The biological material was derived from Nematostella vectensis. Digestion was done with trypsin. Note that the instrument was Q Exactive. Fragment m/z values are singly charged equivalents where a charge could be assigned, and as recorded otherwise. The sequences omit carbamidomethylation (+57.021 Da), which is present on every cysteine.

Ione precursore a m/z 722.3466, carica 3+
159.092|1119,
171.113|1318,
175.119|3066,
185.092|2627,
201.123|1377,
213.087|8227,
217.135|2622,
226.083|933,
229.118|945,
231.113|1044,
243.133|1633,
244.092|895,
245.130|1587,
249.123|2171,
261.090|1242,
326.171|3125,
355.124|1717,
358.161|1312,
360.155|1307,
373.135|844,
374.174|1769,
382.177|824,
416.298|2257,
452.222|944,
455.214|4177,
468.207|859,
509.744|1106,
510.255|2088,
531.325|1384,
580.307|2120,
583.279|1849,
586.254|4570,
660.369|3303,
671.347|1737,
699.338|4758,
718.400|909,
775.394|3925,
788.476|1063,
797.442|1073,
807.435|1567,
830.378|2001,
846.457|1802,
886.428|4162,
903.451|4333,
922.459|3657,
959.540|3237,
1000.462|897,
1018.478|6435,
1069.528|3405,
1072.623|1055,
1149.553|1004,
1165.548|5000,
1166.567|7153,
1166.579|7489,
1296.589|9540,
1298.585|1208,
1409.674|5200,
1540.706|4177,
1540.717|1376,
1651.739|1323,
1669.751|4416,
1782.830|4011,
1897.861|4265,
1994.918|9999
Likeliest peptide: GIPDIEMLMFDQDEDLKR (99%)
PTMs: none; Formula: C93H149N23O32S2; Calculated monoisotopic mass: 2164.0180 Da; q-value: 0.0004; Organism: Nematostella vectensis
Labelled peaks:
- b2, 171.113
- y1, 175.119
- internal PD-28, 185.092
- internal DI-28, 201.123
- internal PD, 213.087
- internal ML-28, 217.135
- internal DI, 229.118
- internal IE, 243.133
- internal DQ, 244.092
- internal ML, 245.130
- internal EM, 261.090
- internal IPD, 326.171
- internal QDE-18, 355.124
- internal DIE, 358.161
- internal QDE, 373.135
- internal IEM, 374.174
- y3, 416.298
- internal PDIE, 455.214
- y8^2, 509.744
- y4, 531.325
- y9^2, 583.279
- internal PDIEM, 586.254
- y5, 660.369
- internal PDIEML, 699.338
- y6, 775.394
- y7-17, 886.428
- y7, 903.451
- y8-18, 1000.462
- y8, 1018.478
- y9, 1165.548
- y10, 1296.589
- y11, 1409.674
- y12, 1540.717
- y13-18, 1651.739
- y13, 1669.751
- y14, 1782.830
- y15, 1897.861
- y16, 1994.918